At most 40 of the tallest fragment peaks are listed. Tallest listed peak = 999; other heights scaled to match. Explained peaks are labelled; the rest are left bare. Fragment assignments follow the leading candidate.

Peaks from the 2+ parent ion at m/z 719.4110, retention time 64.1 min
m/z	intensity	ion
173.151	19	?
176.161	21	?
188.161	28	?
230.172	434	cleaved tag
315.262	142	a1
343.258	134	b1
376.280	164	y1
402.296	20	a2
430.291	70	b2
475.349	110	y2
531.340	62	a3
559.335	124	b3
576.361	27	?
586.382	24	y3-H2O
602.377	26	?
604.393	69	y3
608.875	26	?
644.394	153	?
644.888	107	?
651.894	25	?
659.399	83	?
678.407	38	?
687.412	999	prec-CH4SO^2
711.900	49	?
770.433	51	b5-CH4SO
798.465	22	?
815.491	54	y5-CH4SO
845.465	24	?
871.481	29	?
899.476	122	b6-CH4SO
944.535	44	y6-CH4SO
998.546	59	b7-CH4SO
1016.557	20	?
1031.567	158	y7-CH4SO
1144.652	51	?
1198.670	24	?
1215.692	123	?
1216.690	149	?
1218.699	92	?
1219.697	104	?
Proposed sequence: [TMT6plex]-ISEQM[Oxidation]EVK[TMT6plex]
Chance of being right: 0.99
Not ruled out: n/a
Modified residues: a TMT 6/10/11-plex tag on the N-terminus, oxidation on M5 and a TMT 6/10/11-plex tag on K8
Chemical formula: C56[13C]8H110N12[15N]2O20S
Theoretical neutral mass: 1436.7951 Da
Error: +8.6 ppm
Bond coverage: 6 of 7
Precursor neutral mass: 1436.807 Da
Residues the ladder does not order: Q4-M5

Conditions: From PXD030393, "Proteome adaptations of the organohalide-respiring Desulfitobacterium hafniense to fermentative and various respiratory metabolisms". Species sampled: Desulfitobacterium hafniense DCB-2. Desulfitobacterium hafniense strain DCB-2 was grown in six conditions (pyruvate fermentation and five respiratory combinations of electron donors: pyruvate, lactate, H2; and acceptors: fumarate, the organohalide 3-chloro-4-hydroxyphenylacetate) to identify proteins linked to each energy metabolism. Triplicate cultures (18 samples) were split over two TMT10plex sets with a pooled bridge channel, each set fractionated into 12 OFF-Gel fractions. Experimental condition: strain: DCB-2; material: cells; extract: OFF-Gel peptide fraction; fraction: 02. Peptides were produced with trypsin as the protease. Mass spectrometer: Orbitrap Fusion Lumos. Fragmentation method: HCD.